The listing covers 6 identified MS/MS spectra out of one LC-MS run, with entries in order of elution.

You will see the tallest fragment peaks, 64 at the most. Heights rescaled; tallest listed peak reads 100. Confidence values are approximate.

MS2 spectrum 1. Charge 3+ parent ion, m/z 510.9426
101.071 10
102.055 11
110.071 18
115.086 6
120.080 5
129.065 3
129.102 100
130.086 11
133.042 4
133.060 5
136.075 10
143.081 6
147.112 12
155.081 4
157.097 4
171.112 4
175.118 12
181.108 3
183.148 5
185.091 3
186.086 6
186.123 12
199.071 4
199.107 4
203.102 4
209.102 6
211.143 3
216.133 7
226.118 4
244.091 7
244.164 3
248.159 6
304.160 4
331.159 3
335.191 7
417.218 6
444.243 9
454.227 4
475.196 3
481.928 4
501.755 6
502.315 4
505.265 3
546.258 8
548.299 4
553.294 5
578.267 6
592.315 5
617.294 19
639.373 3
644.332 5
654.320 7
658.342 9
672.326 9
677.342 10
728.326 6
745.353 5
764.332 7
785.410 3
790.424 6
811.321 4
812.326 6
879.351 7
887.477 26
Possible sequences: {"SKDQGKPLENVSTK": "almost certain"}
Ions assigned: [(101.071, "imm. Q"), (102.055, "imm. E"), (129.102, "y1-18"), (130.086, "y1-17"), (147.112, "y1"), (199.107, "b2-17"), (216.133, "b2"), (248.159, "y2"), (331.159, "b3"), (335.191, "y3"), (444.243, "y8(2+)"), (454.227, "int(PLEN)"), (481.928, "y13(3+)"), (505.265, "p-17(3+)"), (548.299, "y5"), (553.294, "int(PLENV)"), (592.315, "y11-17(2+)"), (644.332, "b6"), (658.342, "y12(2+)"), (677.342, "y6"), (790.424, "y7"), (887.477, "y8")]

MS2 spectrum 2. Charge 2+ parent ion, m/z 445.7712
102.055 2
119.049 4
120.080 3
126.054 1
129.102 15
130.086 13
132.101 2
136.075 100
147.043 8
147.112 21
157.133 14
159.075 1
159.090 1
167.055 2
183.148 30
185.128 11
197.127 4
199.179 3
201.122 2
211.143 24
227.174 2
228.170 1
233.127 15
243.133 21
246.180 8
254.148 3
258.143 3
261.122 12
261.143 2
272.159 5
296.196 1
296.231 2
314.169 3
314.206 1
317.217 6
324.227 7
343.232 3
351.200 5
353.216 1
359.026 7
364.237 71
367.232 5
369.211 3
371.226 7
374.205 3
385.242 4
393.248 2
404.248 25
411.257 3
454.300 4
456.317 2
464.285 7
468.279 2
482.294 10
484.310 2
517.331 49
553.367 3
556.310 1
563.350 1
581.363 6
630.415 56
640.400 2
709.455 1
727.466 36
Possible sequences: {"YPLISAVK": "almost certain"}
Ions assigned: [(129.102, "y1-18"), (130.086, "y1-17"), (136.075, "imm. Y"), (147.112, "y1"), (159.075, "int(SA)"), (183.148, "int(PL-28)"), (199.179, "int(LI-28)"), (201.122, "int(IS)"), (211.143, "int(PL)"), (227.174, "int(LI)"), (228.170, "y2-18"), (233.127, "a2"), (246.180, "y2"), (254.148, "int(ISA-18)"), (258.143, "int(SAV)"), (261.122, "b2"), (272.159, "int(ISA)"), (296.196, "int(LIS-18)"), (314.206, "int(LIS)"), (317.217, "y3"), (324.227, "int(PLI)"), (364.237, "y7(2+)"), (371.226, "int(ISAV)"), (374.205, "b3"), (385.242, "int(LISA)"), (404.248, "y4"), (411.257, "int(PLIS)"), (482.294, "int(PLISA)"), (517.331, "y5"), (556.310, "b5-18"), (581.363, "int(PLISAV)"), (630.415, "y6"), (709.455, "y7-18"), (727.466, "y7")]

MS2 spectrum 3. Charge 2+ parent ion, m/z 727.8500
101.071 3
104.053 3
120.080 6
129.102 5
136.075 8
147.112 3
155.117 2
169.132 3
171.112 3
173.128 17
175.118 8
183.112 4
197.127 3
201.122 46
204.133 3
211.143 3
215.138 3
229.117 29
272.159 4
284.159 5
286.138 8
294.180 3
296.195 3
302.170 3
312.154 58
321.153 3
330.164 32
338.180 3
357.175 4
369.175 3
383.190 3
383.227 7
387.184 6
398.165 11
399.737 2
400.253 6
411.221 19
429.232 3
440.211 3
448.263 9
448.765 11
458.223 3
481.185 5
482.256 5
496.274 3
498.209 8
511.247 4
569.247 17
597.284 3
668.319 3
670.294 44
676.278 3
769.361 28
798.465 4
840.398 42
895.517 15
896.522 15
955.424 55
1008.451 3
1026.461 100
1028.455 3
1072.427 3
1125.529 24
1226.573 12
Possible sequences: {"DLTVADAVTAC(cam)YR": "almost certain"}
Ions assigned: [(136.075, "imm. Y"), (171.112, "int(VA)"), (175.118, "y1"), (197.127, "int(LT-18)"), (201.122, "a2"), (215.138, "int(LT)"), (229.117, "b2"), (272.159, "int(TVA)"), (286.138, "int(VAD)"), (302.170, "a3"), (312.154, "b3-18"), (321.153, "y2-17"), (330.164, "b3"), (338.180, "y2"), (357.175, "int(VADA)"), (387.184, "int(TVAD)"), (411.221, "b4-18"), (429.232, "b4"), (481.185, "y3-17"), (482.256, "b5-18"), (498.209, "y3"), (569.247, "y4"), (597.284, "b6-18"), (668.319, "b7-18"), (670.294, "y5"), (769.361, "y6"), (840.398, "y7"), (955.424, "y8"), (1008.451, "y9-18"), (1026.461, "y9"), (1125.529, "y10"), (1226.573, "y11")]
Probably co-isolated: ESANC(cam)IPGNEIVPPVTTPVGK [z=3] - y1 147.112, y2 204.133, y4 400.253, y8 798.465, y9 895.517, b10 1072.427

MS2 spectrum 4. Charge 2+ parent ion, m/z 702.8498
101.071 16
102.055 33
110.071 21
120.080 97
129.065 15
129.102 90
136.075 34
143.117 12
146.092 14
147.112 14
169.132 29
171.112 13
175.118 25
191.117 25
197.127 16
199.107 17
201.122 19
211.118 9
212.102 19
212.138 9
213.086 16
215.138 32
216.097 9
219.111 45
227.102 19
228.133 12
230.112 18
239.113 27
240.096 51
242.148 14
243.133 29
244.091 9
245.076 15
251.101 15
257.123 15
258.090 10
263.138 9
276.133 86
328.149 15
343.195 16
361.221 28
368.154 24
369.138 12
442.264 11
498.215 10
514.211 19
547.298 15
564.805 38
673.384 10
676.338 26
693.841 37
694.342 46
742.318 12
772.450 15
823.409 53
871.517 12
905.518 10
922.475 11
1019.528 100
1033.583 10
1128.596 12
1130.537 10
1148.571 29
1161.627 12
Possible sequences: {"QQEPVFEQLMR": "almost certain"}
Ions assigned: [(101.071, "a1"), (102.055, "imm. E"), (120.080, "imm. F"), (175.118, "y1"), (239.113, "b2-18"), (240.096, "b2-17"), (257.123, "b2"), (368.154, "b3-18"), (369.138, "b3-17"), (547.298, "y4"), (676.338, "y5"), (693.841, "p-18(2+)"), (694.342, "p-18(2+) isotope"), (823.409, "y6"), (922.475, "y7"), (1019.528, "y8"), (1148.571, "y9")]

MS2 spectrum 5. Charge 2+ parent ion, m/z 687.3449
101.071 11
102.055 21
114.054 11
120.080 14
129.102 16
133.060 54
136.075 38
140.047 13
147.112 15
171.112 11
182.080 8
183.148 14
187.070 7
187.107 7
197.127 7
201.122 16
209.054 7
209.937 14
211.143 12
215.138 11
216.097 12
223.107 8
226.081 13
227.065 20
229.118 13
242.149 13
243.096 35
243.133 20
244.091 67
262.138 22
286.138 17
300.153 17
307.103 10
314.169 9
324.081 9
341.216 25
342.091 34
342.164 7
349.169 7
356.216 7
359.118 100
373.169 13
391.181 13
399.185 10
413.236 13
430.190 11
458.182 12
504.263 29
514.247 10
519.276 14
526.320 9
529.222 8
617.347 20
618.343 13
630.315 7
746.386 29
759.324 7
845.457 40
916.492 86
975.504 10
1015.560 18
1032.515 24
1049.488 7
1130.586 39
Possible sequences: {"DQDVAVEILEDK": "almost certain"}
Ions assigned: [(101.071, "imm. Q"), (102.055, "imm. E"), (129.102, "y1-18"), (147.112, "y1"), (171.112, "int(VA)"), (201.122, "int(VE-28)"), (215.138, "int(EI-28)"), (216.097, "a2"), (226.081, "b2-18"), (227.065, "b2-17"), (229.118, "int(VE)"), (243.133, "int(EI)"), (244.091, "b2"), (262.138, "y2"), (286.138, "int(DVA)"), (300.153, "int(AVE)"), (342.091, "b3-17"), (356.216, "int(EIL)"), (359.118, "b3"), (373.169, "y3-18"), (391.181, "y3"), (413.236, "int(AVEI)"), (430.190, "a4"), (458.182, "b4"), (504.263, "y4"), (529.222, "b5"), (617.347, "y5"), (746.386, "y6"), (845.457, "y7"), (916.492, "y8"), (1015.560, "y9"), (1130.586, "y10")]

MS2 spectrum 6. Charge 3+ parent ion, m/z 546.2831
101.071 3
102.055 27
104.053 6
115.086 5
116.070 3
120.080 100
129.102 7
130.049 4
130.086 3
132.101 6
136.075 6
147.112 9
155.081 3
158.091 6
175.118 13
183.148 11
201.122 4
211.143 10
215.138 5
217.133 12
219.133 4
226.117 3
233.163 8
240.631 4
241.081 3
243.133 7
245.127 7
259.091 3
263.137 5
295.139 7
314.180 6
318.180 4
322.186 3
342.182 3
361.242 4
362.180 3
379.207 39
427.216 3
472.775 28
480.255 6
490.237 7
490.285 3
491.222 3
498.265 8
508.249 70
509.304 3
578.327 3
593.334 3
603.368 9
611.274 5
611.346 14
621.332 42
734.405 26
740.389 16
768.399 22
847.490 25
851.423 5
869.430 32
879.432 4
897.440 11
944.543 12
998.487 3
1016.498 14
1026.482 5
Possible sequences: {"KANPSLEEFIEGFR": "almost certain"}
Ions assigned: [(102.055, "imm. E"), (120.080, "imm. F"), (158.091, "y1-17"), (175.118, "y1"), (201.122, "int(SL)"), (215.138, "int(LE-28)"), (240.631, "b5-18(2+)"), (241.081, "int(EE-18)"), (243.133, "int(LE)"), (259.091, "int(EE)"), (314.180, "b3"), (322.186, "y2"), (362.180, "y3-17"), (379.207, "y3"), (427.216, "int(PSLE)"), (480.255, "b5-18"), (490.237, "y4-18"), (491.222, "y4-17"), (498.265, "b5"), (508.249, "y4"), (593.334, "b6-18"), (611.346, "b6"), (621.332, "y5"), (740.389, "b7"), (768.399, "y6"), (851.423, "b8-18"), (869.430, "b8"), (879.432, "y7-18"), (897.440, "y7"), (998.487, "b9-18"), (1016.498, "b9"), (1026.482, "y8")]

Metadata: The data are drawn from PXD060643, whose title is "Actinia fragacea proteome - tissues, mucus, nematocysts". Sample: Actinia fragacea. Sample details: extract: SDT buffer protein extract, trypsin digest. The protease used was trypsin. Spectra from Q Exactive HF.